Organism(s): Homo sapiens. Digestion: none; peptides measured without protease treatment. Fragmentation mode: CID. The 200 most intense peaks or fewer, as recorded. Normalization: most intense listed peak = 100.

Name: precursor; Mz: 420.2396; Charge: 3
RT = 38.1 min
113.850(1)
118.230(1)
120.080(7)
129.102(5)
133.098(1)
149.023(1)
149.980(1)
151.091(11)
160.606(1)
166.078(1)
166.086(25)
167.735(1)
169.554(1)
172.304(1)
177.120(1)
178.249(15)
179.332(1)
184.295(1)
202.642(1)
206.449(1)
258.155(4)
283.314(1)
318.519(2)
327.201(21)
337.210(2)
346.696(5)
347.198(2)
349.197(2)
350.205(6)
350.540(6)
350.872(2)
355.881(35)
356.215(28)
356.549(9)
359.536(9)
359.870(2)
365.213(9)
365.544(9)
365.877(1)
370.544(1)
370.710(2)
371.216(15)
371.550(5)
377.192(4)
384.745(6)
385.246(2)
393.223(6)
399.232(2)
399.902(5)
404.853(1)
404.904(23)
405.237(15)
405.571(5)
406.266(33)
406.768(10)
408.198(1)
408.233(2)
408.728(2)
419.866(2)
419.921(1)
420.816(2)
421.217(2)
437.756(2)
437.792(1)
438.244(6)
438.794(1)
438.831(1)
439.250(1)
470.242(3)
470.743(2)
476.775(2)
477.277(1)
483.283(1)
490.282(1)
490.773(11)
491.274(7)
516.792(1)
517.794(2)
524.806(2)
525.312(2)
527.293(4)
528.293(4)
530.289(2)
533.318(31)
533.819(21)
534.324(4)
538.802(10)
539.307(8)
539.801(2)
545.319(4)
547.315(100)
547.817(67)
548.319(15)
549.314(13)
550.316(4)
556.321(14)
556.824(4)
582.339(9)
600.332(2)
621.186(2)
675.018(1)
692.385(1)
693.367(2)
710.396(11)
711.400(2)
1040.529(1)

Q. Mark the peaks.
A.
| m/z | ion |
|---|---|
| 166.09 | y1 +F |
| 582.34 | y4 +RFL |
| 710.40 | y5 +Q |
| 258.16 | b2 +RT |
| 549.31 | b4 +YK |
| 490.77 | b7^2 +QRF |
| 547.32 | b8^2 +L |
| 693.37 | y5-17 |
| 408.23 | b6-18^2 |
| 408.73 | b6-17^2 |
| 538.80 | b8-17^2 |
| 393.22 | a3 |
| 545.32 | internal QRFL |
| 120.08 | imm F |
| 491.27 | b7^2 13C |
| 539.31 | b8-17^2 13C |
| 547.82 | b8^2 13C |
| 548.32 | b8^2 13C2 |
| 550.32 | b4 13C |
| 711.40 | y5 13C |

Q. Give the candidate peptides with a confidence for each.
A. RTYKQRFLF (confidence 99%)

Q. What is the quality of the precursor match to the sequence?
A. The computed m/z is 420.2400; the error is therefore -1.0 ppm.

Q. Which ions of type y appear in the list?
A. y1, y4 and y5.

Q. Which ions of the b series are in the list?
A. b2, b4, b7 and b8.